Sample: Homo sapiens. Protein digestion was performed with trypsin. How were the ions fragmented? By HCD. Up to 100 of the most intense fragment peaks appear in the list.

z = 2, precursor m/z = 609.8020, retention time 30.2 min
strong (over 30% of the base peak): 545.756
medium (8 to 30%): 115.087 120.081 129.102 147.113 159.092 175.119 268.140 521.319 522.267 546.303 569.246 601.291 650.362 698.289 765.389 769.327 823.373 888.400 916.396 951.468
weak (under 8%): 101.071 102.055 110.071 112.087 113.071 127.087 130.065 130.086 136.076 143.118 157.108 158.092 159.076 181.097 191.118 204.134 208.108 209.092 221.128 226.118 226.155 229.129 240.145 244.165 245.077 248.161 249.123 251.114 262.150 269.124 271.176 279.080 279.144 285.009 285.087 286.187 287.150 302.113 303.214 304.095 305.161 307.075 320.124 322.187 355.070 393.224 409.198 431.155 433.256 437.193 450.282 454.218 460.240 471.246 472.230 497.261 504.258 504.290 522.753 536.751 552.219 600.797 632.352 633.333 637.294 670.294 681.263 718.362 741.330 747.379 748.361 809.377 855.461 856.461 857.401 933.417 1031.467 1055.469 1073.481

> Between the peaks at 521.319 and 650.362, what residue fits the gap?
The interval measures 129.043 and matches glutamate (E), residue mass 129.043.

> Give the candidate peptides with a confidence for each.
{"(-17.03)-QRWDEAFRK": "99%"}

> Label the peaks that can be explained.
immonium Q = 101.07, immonium E = 102.06, immonium R-NH3 = 112.09, immonium F = 120.08, y1-H2O = 129.10, y1-NH3 = 130.09, y1 = 147.11, immonium W = 159.09, a2 = 240.15, int(DE) = 245.08, b2-NH3 = 251.11, b2 = 268.14, y2-NH3 = 286.19, int(WD) = 302.11, y2 = 303.21, int(WDE) = 431.16, y3-NH3 = 433.26, b3-NH3 = 437.19, y3 = 450.28, b3 = 454.22, int(EAFR) = 504.26, y4-NH3 = 504.29, y4 = 521.32, b8++ = 536.75, b4-NH3 = 552.22, b4 = 569.25, parent-H2O++ = 600.80, parent-NH3++ = 601.29, y5-H2O = 632.35, y5-NH3 = 633.33, y5 = 650.36, a5 = 670.29, b5-NH3 = 681.26, b5 = 698.29, a6 = 741.33, y6-H2O = 747.38, y6-NH3 = 748.36, y6 = 765.39, b6 = 769.33, a7 = 888.40, b7 = 916.40, y7 = 951.47, b8-NH3 = 1055.47

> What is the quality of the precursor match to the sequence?
The m/z should be 609.8044 in theory, so the error is -3.9 ppm.

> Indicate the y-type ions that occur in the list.
y1, y2, y3, y4, y5, y6 and y7.